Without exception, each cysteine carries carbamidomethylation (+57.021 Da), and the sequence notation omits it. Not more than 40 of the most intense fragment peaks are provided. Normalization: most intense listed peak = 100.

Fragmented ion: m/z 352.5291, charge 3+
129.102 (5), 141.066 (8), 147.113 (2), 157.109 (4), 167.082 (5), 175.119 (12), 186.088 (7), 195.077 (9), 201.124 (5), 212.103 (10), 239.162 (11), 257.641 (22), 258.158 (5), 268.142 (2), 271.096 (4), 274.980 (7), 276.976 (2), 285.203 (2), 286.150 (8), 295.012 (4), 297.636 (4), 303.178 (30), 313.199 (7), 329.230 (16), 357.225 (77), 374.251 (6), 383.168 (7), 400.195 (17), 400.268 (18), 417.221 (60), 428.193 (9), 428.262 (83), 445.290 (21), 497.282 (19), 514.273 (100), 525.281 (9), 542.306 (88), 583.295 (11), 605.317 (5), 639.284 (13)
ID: RTVANPNQR
Reliability: 99%
Also possible: none
Modifications: none; Backbone bonds with an ion: 7 of 8; Organism: Homo sapiens; Neutral mass: 1054.565 Da; Order taken from the database: R1-T2
Peak assignments:
y4: 514.273
b5: 542.306
b4: 428.262
b3: 357.225
y3: 417.221
y2: 303.178
y4++: 257.641
a4: 400.268
y3-NH3: 400.195
a3: 329.230
y1: 175.119
int NP: 212.103
b5-NH3: 525.281
y2-NH3: 286.150
int AN: 186.088
b2: 258.158
int TV: 201.124
y1-H2O: 157.109

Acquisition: Organism of origin: Homo sapiens. The peptides come from proteins digested with trypsin. MS2 fragmentation method: HCD.